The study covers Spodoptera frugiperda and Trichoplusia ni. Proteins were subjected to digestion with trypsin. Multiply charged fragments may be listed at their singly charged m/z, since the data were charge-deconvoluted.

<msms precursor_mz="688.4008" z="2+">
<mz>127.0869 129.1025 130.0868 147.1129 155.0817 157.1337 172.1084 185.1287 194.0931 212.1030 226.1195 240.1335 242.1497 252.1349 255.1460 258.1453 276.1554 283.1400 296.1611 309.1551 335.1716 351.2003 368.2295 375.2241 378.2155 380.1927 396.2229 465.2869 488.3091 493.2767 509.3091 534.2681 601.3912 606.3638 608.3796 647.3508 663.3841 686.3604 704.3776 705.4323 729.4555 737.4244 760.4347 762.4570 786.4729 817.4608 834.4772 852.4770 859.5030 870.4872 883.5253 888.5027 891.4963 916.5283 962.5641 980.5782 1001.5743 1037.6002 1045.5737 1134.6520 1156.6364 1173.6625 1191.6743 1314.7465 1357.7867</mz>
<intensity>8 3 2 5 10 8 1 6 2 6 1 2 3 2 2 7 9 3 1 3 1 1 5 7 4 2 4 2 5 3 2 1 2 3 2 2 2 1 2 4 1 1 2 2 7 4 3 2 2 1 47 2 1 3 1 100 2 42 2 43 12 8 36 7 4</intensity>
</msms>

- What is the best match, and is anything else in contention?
  ALGPGPPGQLLVEK
Reliability: high

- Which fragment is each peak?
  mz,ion
127.0869,int. GP-28
129.1025,y1-18
130.0868,y1-17
147.1129,y1
155.0817,int. GP
157.1337,a2
185.1287,b2
212.1030,int. GPG
242.1497,b3
252.1349,int. PGP
258.1453,y2-18
276.1554,y2
283.1400,int. PGQ
309.1551,int. GPGP
368.2295,a5
375.2241,y3
378.2155,b5-18
380.1927,int. PPGQ
396.2229,b5
488.3091,y4
493.2767,b6
509.3091,int. PGQLL
534.2681,int. PGPPGQ
601.3912,y5
606.3638,int. PPGQLL
608.3796,int. PGQLLV
647.3508,b8
729.4555,y6
786.4729,y7
870.4872,b10-18
883.5253,y8
888.5027,b10
962.5641,y9-18
980.5782,y9
1001.5743,b11
1037.6002,y10
1134.6520,y11
1173.6625,y12-18
1191.6743,y12